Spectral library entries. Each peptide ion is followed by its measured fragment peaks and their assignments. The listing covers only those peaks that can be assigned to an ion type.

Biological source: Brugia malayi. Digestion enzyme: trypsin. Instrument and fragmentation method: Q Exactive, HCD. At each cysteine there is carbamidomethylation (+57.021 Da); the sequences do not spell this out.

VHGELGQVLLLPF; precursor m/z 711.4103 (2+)
102.055 ... 7 <imm(E)>
110.071 ... 50 <imm(H)>
120.080 ... 47 <imm(F)>
143.117 ... 4 <internal LG-CO>
167.092 ... 8 <internal HG-CO>
171.112 ... 4 <internal LG>
195.087 ... 8 <internal HG>
199.180 ... 6 <internal LL-CO>
227.174 ... 6 <internal LL>
237.133 ... 17 <b2>
263.138 ... 100 <y2>
294.154 ... 5 <b3>
306.118 ... 7 <internal HGE-H2O>
324.128 ... 6 <internal HGE>
357.175 ... 5 <internal GELG>
376.221 ... 6 <y3>
410.717 ... 4 <b8++>
423.198 ... 11 <b4>
467.259 ... 8 <b9++>
536.280 ... 5 <b5>
593.299 ... 4 <b6>
693.367 ... 4 <a7>
721.359 ... 21 <b7>
792.431 ... 5 <a8>
820.429 ... 21 <b8>
933.508 ... 18 <b9>
1046.594 ... 15 <b10>
1159.679 ... 31 <b11>
ID confidence: 99%

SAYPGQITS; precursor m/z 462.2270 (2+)
101.071 ... 13 <imm(Q)>
106.050 ... 15 <y1>
131.081 ... 17 <a2>
136.075 ... 100 <imm(Y)>
155.081 ... 9 <internal PG>
159.076 ... 10 <b2>
186.087 ... 4 <internal GQ>
187.143 ... 3 <internal IT-CO>
189.086 ... 8 <y2-H2O>
197.128 ... 5 <internal IT-H2O>
207.097 ... 20 <y2>
214.154 ... 1 <internal QI-CO>
215.138 ... 5 <internal IT>
242.149 ... 1 <internal QI>
261.123 ... 1 <internal YP>
283.139 ... 53 <internal PGQ>
320.180 ... 1 <y3>
322.138 ... 5 <b3>
396.222 ... 10 <internal PGQI>
401.180 ... 1 <b4-H2O>
446.201 ... 3 <internal YPGQ>
476.212 ... 1 <b5>
497.269 ... 2 <internal PGQIT>
584.302 ... 2 <y6-H2O>
602.312 ... 9 <y6>
604.270 ... 8 <b6>
717.353 ... 4 <b7>
765.372 ... 1 <y7>
ID confidence: 99%